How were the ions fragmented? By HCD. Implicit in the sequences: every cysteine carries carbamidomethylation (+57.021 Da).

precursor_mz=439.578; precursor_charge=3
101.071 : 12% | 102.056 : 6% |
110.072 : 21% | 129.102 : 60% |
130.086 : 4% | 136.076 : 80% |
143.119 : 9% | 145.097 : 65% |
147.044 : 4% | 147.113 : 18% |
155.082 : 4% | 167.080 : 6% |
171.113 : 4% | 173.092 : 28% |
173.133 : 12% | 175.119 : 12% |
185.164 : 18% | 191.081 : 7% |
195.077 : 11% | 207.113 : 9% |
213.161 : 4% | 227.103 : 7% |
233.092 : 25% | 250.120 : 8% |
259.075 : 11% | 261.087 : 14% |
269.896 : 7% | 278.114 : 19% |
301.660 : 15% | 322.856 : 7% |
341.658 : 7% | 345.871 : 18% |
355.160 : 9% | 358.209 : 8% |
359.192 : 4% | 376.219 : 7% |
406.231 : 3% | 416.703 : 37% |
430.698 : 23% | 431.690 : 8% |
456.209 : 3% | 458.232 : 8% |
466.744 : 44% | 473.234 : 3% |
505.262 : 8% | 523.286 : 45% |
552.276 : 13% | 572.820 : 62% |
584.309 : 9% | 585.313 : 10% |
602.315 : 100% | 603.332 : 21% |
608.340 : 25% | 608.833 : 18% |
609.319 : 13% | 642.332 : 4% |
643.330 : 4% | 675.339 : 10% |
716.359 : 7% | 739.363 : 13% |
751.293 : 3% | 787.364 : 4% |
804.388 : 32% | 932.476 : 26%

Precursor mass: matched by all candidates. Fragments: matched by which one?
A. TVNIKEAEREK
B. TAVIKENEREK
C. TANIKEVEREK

The peptide is TAVIKENEREK (B). b and y ions that find a matching peak: 2 for A, 9 for B and 4 for C.

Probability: 99%
Marked peaks: 147.113 -> y1 | 675.339 -> y5 | 804.388 -> y6 | 932.476 -> y7 | 466.744 -> y7++ | 523.286 -> y8++ | 572.820 -> y9++ | 608.340 -> y10++ | 173.092 -> b2 | 129.102 -> y1-H2O | 130.086 -> y1-NH3 | 787.364 -> y6-NH3 | 458.232 -> y7-NH3++ | 155.082 -> b2-H2O | 145.097 -> a2 | 102.056 -> Imm-E